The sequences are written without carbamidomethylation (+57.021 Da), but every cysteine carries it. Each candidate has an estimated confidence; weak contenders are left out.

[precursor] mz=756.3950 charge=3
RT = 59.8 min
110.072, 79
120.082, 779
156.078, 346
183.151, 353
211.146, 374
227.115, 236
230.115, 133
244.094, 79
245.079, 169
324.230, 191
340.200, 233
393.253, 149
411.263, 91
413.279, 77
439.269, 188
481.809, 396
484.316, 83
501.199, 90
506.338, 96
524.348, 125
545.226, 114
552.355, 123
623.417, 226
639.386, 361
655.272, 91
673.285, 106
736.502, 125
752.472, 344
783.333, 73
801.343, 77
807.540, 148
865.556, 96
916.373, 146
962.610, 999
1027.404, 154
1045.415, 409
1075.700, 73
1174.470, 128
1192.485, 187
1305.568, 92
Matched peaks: y1 (156.078) | y2 (227.115) | y3 (340.200) | y4 (439.269) | y5 (552.355) | y6 (639.386) | y7 (752.472) | y8 (865.556) | y9 (962.610) | y9++ (481.809) | y10 (1075.700) | b2 (230.115) | b5 (545.226) | b7 (673.285) | b9 (801.343) | b10 (916.373) | b11 (1045.415) | b12 (1192.485) | b13 (1305.568) | b7-H2O (655.272) | b9-H2O (783.333) | b11-H2O (1027.404) | b12-H2O (1174.470) | internal LP-CO (183.151) | internal LP (211.146) | internal GEG (244.094) | internal DE (245.079) | internal LPL (324.230) | internal PLLS (411.263) | internal LSLV (413.279) | internal PLLSL (524.348) | internal PLLSLV (623.417) | immonium H (110.072) | immonium F (120.082)
Shortlist: {"TQEGEGAGADEFLPLLSLVLAH": "99%"}
Modified residues: none
Chemical formula: C101H159N25O34
Precursor mass error: +6.6 ppm
Share of listed intensity explained: 92%
Bonds covered: 16 of 21
Measured neutral mass: 2266.163 Da
Residues whose order the peaks leave open: T1-Q2, E3-E5, G6-A7, G8-A9

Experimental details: Sample origin: Homo sapiens. For these spectra the fragmentation method was HCD.